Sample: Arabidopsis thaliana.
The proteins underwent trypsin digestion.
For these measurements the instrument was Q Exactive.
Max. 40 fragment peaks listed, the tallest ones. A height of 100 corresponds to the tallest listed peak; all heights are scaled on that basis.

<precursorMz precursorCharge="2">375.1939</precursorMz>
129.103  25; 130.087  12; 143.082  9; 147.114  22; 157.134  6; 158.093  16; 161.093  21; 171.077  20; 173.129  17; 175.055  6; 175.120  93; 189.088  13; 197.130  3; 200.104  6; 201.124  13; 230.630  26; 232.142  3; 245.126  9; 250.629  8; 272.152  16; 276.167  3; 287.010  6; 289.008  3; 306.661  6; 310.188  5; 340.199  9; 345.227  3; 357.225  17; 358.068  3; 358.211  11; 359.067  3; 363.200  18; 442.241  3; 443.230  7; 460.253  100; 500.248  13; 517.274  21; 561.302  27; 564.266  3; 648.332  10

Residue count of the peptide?
Residue count: 7.

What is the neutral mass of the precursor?
First m/z − 1.00728, then × 2: 748.373 Da.

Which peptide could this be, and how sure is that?
TSTPSTR
Confidence: 99%
Could also be: none

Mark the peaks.
- y_1-NH3, 158.093
- a_2, 161.093
- b_2-H2O, 171.077
- y_1, 175.120
- b_2, 189.088
- y_4(2+), 230.630
- y_5-H2O(2+), 272.152
- y_2, 276.167
- y_3, 363.200
- y_4-H2O, 442.241
- y_4-NH3, 443.230
- y_4, 460.253
- y_5, 561.302
- y_6, 648.332

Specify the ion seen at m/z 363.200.
m/z 363.200, ion y_3, the last 3 residues (STR), charge 1+.

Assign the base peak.
Identity of m/z 460.253: y_4 - the last 4 residues (PSTR), charge 1+.